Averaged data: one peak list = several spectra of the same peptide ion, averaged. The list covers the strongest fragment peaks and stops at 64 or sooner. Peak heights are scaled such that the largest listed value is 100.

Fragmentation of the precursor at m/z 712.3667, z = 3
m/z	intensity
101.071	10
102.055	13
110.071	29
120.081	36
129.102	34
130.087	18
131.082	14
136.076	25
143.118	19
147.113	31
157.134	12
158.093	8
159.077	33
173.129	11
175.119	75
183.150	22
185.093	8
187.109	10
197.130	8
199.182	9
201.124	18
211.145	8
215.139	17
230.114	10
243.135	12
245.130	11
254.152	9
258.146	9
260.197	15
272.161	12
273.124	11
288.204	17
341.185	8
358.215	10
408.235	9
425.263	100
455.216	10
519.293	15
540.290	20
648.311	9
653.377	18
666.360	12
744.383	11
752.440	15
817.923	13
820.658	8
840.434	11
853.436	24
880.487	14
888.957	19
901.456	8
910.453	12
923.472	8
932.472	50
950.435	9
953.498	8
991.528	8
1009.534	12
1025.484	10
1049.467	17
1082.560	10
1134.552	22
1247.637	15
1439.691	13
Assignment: TGISAAFLGNTAEQVIDHLR and a sodium ion in place of a proton (+21.982 Da), position not fixed by the fragments
How sure: firm, 98%
From protein: Universal stress protein E (uspE, P0AAC0) | Protein positions: 274-293
Peak identities:
imm. Q: 101.071
imm. H: 110.071
imm. F: 120.081
a2: 131.082
y1-17: 158.093
b2: 159.077
IS-28 internal: 173.129
y1: 175.119
IS internal: 201.124
SAA internal: 230.114
b3-18: 254.152
GIS internal: 258.146
b3: 272.161
GNT internal: 273.124
y2: 288.204
b4-18: 341.185
y3-17: 408.235
y3: 425.263
y4: 540.290
y5: 653.377
y13^2+: 744.383
y6: 752.440
y14^2+: 817.923
y15^2+: 853.436
y16^2+: 888.957
y17-18^2+: 923.472

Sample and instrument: Source organism: Escherichia coli. Note that fragmentation was by HCD.